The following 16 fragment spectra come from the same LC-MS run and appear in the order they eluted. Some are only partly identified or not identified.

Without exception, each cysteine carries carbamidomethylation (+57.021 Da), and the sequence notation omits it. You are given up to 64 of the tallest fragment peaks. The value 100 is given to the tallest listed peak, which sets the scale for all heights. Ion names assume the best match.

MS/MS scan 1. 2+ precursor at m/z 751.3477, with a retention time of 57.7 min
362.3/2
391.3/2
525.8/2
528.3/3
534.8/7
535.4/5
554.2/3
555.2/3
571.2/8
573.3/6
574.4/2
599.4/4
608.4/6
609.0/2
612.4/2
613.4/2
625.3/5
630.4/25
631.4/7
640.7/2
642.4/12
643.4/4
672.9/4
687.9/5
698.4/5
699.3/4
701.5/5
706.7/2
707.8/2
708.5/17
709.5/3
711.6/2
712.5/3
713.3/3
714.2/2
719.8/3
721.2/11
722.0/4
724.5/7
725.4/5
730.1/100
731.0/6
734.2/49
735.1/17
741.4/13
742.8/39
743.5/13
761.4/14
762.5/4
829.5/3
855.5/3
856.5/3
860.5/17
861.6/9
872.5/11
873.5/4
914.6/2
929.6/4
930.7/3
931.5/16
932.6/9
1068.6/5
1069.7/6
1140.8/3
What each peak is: 362.3 (y4), 534.8 (y11++), 571.2 (b5), 573.3 (y6), 574.4 (y6 iso1), 608.4 (y12++), 612.4 (y7-H2O), 630.4 (y7), 631.4 (y7 iso1), 642.4 (b6), 643.4 (b6 iso1), 672.9 (y13++), 741.4 (b7), 742.8 (prec-H2O++), 761.4 (y8), 762.5 (y8 iso1), 860.5 (y9), 861.6 (y9 iso1), 872.5 (b8), 873.5 (b8 iso1), 914.6 (y10-NH3), 929.6 (b9), 930.7 (b9 iso1), 931.5 (y10), 932.6 (y10 iso1), 1068.6 (y11)
Top candidate: [+43.0058]-GGEFHAVMGPNGTGK (highly likely)
Chemical formula: C63H96N20O21S | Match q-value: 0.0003 | Source protein: Vegetative protein 296 (sufC, P80866)

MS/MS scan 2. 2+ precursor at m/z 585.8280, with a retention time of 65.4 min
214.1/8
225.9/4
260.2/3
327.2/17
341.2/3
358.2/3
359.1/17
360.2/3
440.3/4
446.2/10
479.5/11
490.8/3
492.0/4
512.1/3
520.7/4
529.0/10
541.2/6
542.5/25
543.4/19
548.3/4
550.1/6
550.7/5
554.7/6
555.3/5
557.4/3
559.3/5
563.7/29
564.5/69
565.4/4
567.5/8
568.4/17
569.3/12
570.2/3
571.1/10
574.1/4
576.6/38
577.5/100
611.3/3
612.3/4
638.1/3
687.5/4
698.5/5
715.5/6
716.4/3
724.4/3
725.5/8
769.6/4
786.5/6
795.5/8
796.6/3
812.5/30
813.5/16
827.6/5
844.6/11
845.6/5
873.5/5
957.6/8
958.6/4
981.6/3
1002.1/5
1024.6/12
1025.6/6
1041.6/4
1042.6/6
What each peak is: 214.1 (b2), 327.2 (b3), 341.2 (y3-H2O), 359.1 (y3), 360.2 (y3 iso1), 446.2 (y4), 479.5 (y8++), 529.0 (y9++), 542.5 (y5-NH3), 559.3 (y5), 576.6 (prec-H2O++), 612.3 (b5), 698.5 (y6-NH3), 715.5 (y6), 716.4 (y6 iso1), 725.5 (b6), 795.5 (b7-NH3), 796.6 (b7-NH3 iso1), 812.5 (b7), 813.5 (b7 iso1), 844.6 (y7), 845.6 (y7 iso1), 957.6 (y8), 958.6 (y8 iso1), 1024.6 (b9), 1025.6 (b9 iso1)
Top candidate: [+43.0058]-AVIERISPDK (highly likely)
Chemical formula: C50H87N15O17 | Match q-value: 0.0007 | Source protein: Bifunctional protein FolD (folD, P54382)

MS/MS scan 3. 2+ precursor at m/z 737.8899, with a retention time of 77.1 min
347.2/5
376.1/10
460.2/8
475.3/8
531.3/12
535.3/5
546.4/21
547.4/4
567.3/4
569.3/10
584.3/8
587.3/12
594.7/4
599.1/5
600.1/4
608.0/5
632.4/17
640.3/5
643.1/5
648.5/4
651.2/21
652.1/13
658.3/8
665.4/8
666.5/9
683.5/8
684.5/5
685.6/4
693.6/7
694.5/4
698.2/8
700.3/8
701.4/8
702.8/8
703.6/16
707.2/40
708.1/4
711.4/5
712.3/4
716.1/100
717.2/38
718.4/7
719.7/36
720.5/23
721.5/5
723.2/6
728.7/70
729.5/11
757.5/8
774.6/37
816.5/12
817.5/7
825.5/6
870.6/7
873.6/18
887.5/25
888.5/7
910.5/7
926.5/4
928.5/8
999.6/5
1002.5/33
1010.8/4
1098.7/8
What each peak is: 347.2 (y3), 460.2 (y4), 531.3 (y5), 584.3 (b5-H2O), 632.4 (y6), 683.5 (b6-H2O), 701.4 (b6), 703.6 (y7), 728.7 (prec-H2O++), 757.5 (y8-NH3), 774.6 (y8), 825.5 (b8-H2O), 873.6 (y9), 926.5 (b9-H2O), 1002.5 (y10)
Top candidate: [+43.0058]-ETAKEVAATAIEAK (more likely than not); else ETAK[+43.0058]EVAATAIEAK (less likely)
Source protein: Uncharacterized protein YjlC (yjlC, O34633)

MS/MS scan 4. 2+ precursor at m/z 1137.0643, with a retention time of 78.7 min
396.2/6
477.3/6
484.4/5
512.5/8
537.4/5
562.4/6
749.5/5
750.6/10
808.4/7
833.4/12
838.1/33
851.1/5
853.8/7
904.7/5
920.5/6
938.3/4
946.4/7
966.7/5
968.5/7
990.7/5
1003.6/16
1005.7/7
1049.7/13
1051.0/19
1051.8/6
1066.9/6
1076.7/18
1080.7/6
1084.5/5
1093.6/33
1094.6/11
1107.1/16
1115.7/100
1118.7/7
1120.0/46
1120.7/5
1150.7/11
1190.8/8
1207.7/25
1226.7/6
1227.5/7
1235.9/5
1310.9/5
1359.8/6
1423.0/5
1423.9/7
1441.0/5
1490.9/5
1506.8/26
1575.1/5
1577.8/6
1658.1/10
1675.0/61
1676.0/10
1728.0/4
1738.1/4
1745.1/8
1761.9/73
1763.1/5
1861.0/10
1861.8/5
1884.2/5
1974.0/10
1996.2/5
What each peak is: 484.4 (a4), 512.5 (b4), 562.4 (b11++), 749.5 (b7-H2O), 750.6 (b7-NH3), 833.4 (y7), 838.1 (y16++), 920.5 (b9-H2O), 1003.6 (y9), 1049.7 (b10-NH3), 1150.7 (y10), 1190.8 (y11-NH3), 1207.7 (y11), 1310.9 (b13-NH3), 1423.0 (b14-H2O), 1423.9 (b14-NH3), 1441.0 (b14), 1506.8 (y14), 1577.8 (y15), 1675.0 (y16), 1676.0 (y16 iso1), 1761.9 (y17), 1763.1 (y17 iso1), 1861.0 (y18), 1861.8 (y18 iso1), 1974.0 (y19), 1996.2 (b19-NH3)
Top candidate: [+43.0058]-KQLVSPAGNQGFGLNAEEENK (highly likely); else K[+43.0058]QLVSPAGNQGFGLNAEEENK (less likely)
Chemical formula: C96H153N29O35 | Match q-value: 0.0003 | Source protein: Aconitate hydratase A (citB, P09339)

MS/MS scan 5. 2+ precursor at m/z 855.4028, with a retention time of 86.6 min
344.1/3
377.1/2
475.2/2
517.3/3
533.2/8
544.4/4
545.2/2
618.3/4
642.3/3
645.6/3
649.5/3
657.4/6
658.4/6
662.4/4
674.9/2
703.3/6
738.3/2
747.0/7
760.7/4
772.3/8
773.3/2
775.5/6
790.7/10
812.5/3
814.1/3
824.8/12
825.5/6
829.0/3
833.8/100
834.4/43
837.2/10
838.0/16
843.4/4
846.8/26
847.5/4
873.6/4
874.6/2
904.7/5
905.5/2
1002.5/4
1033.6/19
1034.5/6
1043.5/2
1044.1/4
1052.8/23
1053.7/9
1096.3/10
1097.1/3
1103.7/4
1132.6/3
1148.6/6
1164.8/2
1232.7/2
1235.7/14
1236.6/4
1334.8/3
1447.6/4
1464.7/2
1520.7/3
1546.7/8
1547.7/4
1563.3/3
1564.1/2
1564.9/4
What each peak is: 344.1 (b4-H2O), 475.2 (b5), 517.3 (y8++), 533.2 (y4), 544.4 (b6-H2O), 618.3 (y10++), 662.4 (y5), 674.9 (y11++), 747.0 (y13++), 775.5 (y6), 790.7 (y14++), 904.7 (y7), 905.5 (y7 iso1), 1033.6 (y8), 1034.5 (y8 iso1), 1148.6 (y9), 1235.7 (y10), 1236.6 (y10 iso1), 1447.6 (b13-NH3), 1464.7 (b13), 1546.7 (b14-NH3), 1547.7 (b14-NH3 iso1)
Top candidate: [+43.0058]-SSSGLSDEEIERMVK (highly likely)
Chemical formula: C68H116N20O29S | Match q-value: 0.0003 | Source protein: Chaperone protein DnaK (dnaK, P17820)

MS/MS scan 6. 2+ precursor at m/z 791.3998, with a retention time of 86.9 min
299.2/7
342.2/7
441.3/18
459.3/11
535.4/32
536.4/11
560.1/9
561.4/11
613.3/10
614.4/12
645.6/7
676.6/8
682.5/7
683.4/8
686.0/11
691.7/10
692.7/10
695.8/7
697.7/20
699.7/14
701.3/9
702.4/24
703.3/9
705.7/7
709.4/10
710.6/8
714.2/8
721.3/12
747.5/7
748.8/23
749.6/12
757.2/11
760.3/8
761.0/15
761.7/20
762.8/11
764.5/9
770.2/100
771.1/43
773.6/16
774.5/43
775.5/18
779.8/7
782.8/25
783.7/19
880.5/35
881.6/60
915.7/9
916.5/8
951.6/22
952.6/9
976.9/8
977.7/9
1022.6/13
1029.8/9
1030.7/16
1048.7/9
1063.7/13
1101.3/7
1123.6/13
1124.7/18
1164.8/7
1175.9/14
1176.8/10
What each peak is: 342.2 (b3-H2O), 441.3 (b4-H2O), 459.3 (b4), 535.4 (y4), 536.4 (y4 iso1), 613.3 (b6-H2O), 614.4 (b6-NH3), 682.5 (y5), 702.4 (b7), 703.3 (b7 iso1), 710.6 (y13-H2O++), 880.5 (y7), 951.6 (y8), 952.6 (y8 iso1), 1022.6 (y9), 1123.6 (y10)
Top candidate: [+43.0058]-TNTVTAAPTFPQYK (more likely than not)

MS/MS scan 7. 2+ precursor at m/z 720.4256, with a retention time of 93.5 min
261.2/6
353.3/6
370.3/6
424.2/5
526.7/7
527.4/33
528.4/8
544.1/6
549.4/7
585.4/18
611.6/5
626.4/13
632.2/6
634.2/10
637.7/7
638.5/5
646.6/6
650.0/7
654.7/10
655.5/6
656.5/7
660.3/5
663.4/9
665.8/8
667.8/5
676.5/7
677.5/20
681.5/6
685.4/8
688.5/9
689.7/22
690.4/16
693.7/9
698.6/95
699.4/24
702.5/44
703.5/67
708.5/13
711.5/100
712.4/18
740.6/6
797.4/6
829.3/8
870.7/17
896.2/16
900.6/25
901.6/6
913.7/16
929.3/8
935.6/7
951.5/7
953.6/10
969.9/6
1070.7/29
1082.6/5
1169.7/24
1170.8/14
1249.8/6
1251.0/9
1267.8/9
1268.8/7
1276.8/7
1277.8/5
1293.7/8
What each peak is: 353.3 (b3-NH3), 370.3 (b3), 527.4 (y5), 528.4 (y5 iso1), 585.4 (y11++), 626.4 (y6), 711.5 (prec-H2O++), 740.6 (y7), 797.4 (b7-NH3), 900.6 (y8), 901.6 (y8 iso1), 913.7 (b8), 1070.7 (y10), 1169.7 (y11), 1170.8 (y11 iso1), 1276.8 (b12-NH3), 1277.8 (b12-NH3 iso1), 1293.7 (b12)
Top candidate: [+43.0058]-KVVGLCNVPIGIK (more likely than not); else K[+43.0058]VVGLCNVPIGIK (less likely)
Source protein: Probable 6-phospho-beta-glucosidase (licH, P46320)

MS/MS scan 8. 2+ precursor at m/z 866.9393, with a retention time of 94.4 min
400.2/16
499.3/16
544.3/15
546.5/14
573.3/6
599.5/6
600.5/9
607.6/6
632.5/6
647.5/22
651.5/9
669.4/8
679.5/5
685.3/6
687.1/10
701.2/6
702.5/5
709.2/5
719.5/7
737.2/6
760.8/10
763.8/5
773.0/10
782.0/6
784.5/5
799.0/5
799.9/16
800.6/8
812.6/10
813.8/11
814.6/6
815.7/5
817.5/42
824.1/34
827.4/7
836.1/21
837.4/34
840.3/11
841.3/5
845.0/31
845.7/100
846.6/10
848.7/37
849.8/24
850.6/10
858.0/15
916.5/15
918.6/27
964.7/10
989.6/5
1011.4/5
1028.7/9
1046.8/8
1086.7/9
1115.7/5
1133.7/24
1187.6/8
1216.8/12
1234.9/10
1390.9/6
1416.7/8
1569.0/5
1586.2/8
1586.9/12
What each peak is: 400.2 (b4), 499.3 (b5), 546.5 (y6), 600.5 (b6), 647.5 (y7), 669.4 (b7-H2O), 687.1 (y15-H2O++ or b7), 760.8 (y16++ or y8), 800.6 (y9-NH3), 817.5 (y9), 858.0 (prec-H2O++), 916.5 (b9), 918.6 (y10), 1028.7 (y11-H2O), 1046.8 (y11), 1086.7 (b11), 1115.7 (y12-H2O), 1133.7 (y12), 1187.6 (b12), 1216.8 (y13-H2O or a13), 1234.9 (y13), 1390.9 (y15), 1416.7 (b15), 1586.9 (b17)
Top candidate: [+43.0058]-GLEGVTSQTGLTGGDAVK (highly likely)
Chemical formula: C71H121N21O29 | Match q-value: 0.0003 | Source protein: Probable L-serine dehydratase, alpha chain (sdaAA, O34607)

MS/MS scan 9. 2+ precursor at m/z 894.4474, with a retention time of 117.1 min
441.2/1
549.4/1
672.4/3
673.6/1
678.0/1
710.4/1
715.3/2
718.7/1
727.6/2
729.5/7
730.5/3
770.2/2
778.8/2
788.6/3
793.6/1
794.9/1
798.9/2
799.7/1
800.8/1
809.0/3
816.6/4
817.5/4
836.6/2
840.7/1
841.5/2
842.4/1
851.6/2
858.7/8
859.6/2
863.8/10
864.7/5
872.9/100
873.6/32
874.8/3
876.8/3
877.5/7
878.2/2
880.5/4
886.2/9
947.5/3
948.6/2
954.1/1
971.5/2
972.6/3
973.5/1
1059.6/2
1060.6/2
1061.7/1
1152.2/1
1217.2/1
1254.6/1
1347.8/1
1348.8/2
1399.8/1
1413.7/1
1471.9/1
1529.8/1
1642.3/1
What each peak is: 672.4 (y6), 673.6 (y6 iso1), 729.5 (y7), 730.5 (y7 iso1), 816.6 (y8), 841.5 (b8), 842.4 (b8 iso1), 947.5 (y9), 972.6 (b9), 973.5 (b9 iso1), 1059.6 (b10)
Top candidate: [+43.0058]-GIQVGTEIMSGPEADIK (less likely)

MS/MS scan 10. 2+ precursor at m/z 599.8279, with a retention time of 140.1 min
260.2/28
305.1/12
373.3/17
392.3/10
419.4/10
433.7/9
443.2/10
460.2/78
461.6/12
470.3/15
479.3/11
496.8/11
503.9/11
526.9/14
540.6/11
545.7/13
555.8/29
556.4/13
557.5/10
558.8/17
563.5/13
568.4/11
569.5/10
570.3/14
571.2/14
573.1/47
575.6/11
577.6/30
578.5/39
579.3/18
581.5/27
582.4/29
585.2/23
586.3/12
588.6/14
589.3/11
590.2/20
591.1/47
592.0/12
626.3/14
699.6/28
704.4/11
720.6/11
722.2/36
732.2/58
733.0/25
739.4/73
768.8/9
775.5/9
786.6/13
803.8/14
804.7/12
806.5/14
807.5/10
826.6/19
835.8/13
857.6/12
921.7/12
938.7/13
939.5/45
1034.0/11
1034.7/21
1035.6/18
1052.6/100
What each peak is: 260.2 (y2), 373.3 (y3), 392.3 (b3), 443.2 (y4-NH3), 460.2 (y4), 479.3 (b4), 591.1 (prec-H2O++), 626.3 (b5), 739.4 (b6), 807.5 (y7), 939.5 (b8), 1034.7 (b9-H2O), 1052.6 (b9)
Top candidate: [+43.0058]-YGKSFLSLLQ (highly likely)
Chemical formula: C56H87N13O16 | Source protein: Phosphopentomutase (drm, P46353)

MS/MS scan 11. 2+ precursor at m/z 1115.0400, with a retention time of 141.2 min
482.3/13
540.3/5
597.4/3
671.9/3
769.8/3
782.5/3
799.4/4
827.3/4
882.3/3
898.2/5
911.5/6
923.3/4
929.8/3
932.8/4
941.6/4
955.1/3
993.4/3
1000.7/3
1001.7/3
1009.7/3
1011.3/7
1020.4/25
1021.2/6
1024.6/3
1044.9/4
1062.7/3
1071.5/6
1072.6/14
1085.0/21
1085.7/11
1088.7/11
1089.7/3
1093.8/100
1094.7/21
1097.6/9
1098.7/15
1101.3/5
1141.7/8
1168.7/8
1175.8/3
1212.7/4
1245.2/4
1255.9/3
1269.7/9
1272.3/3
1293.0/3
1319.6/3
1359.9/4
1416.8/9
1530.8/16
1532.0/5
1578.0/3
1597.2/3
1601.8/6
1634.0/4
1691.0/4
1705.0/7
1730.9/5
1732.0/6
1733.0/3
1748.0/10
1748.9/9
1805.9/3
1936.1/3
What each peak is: 482.3 (y4), 597.4 (y5), 898.2 (y17++), 941.6 (y8), 1020.4 (y19++), 1071.5 (b10-NH3), 1088.7 (b10), 1089.7 (b10 iso1), 1141.7 (y10), 1175.8 (b11), 1730.9 (b16-NH3), 1732.0 (b16-NH3 iso1), 1748.0 (b16), 1748.9 (b16 iso1)
Top candidate: [+43.0058]-FPFAANGRALSLNETDGFMK (highly likely)
Chemical formula: C99H149N27O30S | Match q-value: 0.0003 | Source protein: Dihydrolipoyl dehydrogenase (pdhD, P21880)

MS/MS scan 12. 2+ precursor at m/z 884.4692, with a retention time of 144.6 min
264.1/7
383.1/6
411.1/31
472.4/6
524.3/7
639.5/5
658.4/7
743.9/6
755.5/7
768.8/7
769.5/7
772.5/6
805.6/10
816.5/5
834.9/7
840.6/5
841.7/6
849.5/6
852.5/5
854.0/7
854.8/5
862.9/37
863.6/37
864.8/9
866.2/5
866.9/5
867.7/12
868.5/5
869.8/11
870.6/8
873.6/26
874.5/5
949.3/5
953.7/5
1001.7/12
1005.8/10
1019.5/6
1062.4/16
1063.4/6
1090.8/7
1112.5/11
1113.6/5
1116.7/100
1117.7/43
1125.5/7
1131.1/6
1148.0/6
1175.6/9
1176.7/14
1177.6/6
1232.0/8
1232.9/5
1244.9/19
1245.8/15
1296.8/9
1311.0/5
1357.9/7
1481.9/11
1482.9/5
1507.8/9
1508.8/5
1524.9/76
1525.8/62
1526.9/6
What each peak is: 264.1 (b2), 411.1 (b3), 472.4 (y4), 524.3 (b4), 658.4 (y6), 805.6 (y7), 1001.7 (y9-H2O), 1019.5 (y9), 1116.7 (y10), 1117.7 (y10 iso1), 1244.9 (y11), 1245.8 (y11 iso1), 1296.8 (b11), 1357.9 (y12), 1507.8 (b13-NH3), 1508.8 (b13-NH3 iso1), 1524.9 (b13), 1525.8 (b13 iso1)
Top candidate: [+43.0058]-GYFIKPTIFADLDPK (more likely than not)

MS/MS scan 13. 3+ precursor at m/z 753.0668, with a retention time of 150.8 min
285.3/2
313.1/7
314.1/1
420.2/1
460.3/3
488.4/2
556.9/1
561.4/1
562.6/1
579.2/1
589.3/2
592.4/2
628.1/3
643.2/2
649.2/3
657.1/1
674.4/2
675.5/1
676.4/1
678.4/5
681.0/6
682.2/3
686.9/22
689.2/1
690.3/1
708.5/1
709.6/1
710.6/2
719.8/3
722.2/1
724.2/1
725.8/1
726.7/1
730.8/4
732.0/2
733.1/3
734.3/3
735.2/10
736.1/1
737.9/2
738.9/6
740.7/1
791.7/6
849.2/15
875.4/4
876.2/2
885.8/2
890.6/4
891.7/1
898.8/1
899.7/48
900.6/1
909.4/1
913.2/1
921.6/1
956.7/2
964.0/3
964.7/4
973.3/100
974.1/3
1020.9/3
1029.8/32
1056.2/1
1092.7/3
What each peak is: 313.1 (b3), 460.3 (b4), 488.4 (y4), 628.1 (y11++), 649.2 (y17+++), 678.4 (y12++), 686.9 (y18+++), 719.8 (y19+++), 735.2 (y13++), 791.7 (y14++), 849.2 (y15++), 890.6 (y16-H2O++), 899.7 (y16++), 964.0 (y17-H2O++), 973.3 (y17++), 1029.8 (y18++)
Top candidate: [+43.0058]-GVIFTDILTAAREHSDLVEK (highly likely)
Chemical formula: C99H161N27O33 | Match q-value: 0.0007 | Source protein: Iron-sulfur cluster assembly protein SufD (sufD, O32165)

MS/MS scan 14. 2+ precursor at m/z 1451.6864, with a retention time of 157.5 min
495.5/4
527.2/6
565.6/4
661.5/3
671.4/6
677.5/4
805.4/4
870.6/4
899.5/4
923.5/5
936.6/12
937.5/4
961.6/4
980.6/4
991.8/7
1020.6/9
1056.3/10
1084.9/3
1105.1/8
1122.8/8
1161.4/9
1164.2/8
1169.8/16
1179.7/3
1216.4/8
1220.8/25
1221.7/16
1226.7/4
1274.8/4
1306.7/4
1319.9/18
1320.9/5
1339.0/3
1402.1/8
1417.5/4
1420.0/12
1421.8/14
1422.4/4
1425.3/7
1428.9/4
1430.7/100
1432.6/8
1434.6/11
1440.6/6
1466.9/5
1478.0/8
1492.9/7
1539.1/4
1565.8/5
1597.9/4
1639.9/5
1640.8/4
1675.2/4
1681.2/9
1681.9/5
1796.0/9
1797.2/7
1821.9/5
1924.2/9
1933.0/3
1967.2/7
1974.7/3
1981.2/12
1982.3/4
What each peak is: 565.6 (b5), 936.6 (y9), 937.5 (y9 iso1), 961.6 (b9-H2O), 1105.1 (y20++), 1169.8 (y21++), 1220.8 (y11), 1221.7 (y11 iso1), 1319.9 (y12), 1402.1 (y25++), 1466.9 (y13), 1565.8 (b14-H2O), 1681.2 (y15), 1796.0 (y16), 1797.2 (y16 iso1), 1924.2 (y17), 1967.2 (b17), 1981.2 (y18), 1982.3 (y18 iso1)
Top candidate: [+43.0058]-GFGFIEVEGQDDVFVHFSAIQGEGFK (less likely)

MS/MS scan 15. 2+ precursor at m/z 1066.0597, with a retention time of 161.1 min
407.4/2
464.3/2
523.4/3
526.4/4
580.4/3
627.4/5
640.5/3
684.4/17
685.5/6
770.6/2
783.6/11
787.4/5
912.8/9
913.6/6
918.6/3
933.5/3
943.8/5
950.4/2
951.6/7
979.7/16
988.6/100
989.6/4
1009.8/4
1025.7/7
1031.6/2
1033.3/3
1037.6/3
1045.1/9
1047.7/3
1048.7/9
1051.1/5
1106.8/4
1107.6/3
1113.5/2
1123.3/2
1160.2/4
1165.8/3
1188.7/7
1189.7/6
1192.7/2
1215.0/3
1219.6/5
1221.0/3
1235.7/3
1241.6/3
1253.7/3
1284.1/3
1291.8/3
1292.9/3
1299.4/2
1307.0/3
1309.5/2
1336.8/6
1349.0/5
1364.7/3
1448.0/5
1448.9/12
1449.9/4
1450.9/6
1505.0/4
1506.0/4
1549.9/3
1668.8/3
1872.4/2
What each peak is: 407.4 (y3), 464.3 (y4), 627.4 (y5), 684.4 (y6), 685.5 (y6 iso1), 783.6 (y7), 912.8 (y8), 913.6 (y8 iso1), 943.8 (b8), 1025.7 (y9), 1106.8 (b9), 1188.7 (y10), 1189.7 (y10 iso1), 1219.6 (b10), 1349.0 (b11), 1448.0 (b12), 1505.0 (b13), 1506.0 (b13 iso1)
Top candidate: [+43.0058]-LPSELVNFYLEVGYGFIK (highly likely)
Chemical formula: C103H151N21O28 | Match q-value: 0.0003 | Source protein: Immunity protein YxxD (yxxD, P40737)

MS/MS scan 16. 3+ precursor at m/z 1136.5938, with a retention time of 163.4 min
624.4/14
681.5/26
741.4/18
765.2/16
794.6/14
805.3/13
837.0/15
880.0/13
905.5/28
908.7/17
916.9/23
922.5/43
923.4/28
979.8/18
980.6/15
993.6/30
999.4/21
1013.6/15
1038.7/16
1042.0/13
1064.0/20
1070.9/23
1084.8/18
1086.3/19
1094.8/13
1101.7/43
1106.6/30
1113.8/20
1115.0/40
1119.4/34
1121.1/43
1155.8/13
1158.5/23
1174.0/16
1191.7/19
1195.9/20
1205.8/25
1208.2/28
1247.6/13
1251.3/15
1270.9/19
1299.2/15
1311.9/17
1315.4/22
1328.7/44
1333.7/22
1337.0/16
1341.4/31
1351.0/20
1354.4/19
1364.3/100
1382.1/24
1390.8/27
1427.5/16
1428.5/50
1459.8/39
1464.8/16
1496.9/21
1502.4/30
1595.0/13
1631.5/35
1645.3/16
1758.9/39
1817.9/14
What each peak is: -
Top candidate: no peptide assigned

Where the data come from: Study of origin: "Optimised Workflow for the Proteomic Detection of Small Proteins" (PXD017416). Taxonomy: Bacillus subtilis subsp. subtilis str. 168. Digest: trypsin. Fragmentation by CID. Fragments were measured at unit resolution, so match them within 0.5 m/z.